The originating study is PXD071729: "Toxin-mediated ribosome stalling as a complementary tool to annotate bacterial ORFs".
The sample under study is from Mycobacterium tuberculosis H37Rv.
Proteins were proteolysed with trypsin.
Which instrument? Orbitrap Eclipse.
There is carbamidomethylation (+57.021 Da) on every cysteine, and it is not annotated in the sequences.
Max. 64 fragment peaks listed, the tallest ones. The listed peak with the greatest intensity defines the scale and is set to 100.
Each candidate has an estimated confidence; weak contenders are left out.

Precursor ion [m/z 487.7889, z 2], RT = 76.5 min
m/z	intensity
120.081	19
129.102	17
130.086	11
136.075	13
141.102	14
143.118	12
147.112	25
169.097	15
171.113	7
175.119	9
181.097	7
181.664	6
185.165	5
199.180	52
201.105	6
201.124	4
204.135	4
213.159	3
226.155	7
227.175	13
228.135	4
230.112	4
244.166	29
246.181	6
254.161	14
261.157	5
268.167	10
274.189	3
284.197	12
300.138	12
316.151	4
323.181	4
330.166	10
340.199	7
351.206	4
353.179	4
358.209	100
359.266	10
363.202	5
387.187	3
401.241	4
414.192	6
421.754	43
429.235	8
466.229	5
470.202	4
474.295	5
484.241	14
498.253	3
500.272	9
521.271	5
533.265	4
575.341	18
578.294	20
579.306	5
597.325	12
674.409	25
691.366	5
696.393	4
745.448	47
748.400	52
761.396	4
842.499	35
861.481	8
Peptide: LLGLGYPGGK
P(correct): 99%
Modifications: none
Calculated monoisotopic mass: 973.5597 Da
Mass error: +3.7 ppm
Share of listed intensity explained: 41%
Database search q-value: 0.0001
Species: Mycobacterium tuberculosis
Order taken from the database: none
Annotation: 358.209 -> y(4), 199.180 -> a(2), 748.400 -> y(8), 147.112 -> y(1), 578.294 -> y(6), 129.102 -> y(1)-18, 227.175 -> b(2), 136.075 -> immonium Y, 284.197 -> b(3), 130.086 -> y(1)-17, 861.481 -> y(9), 340.199 -> y(4)-18, 261.157 -> y(3), 521.271 -> y(5), 228.135 -> internal GLG, 204.135 -> y(2)
Probable co-eluting peptide: MPAVTDLVK, 2+, precursor 487.27. Ions: 246.181 -> y(2), 300.138 -> b(3), 359.266 -> y(3), 474.295 -> y(4), 575.341 -> y(5), 674.409 -> y(6), 745.448 -> y(7), 842.499 -> y(8)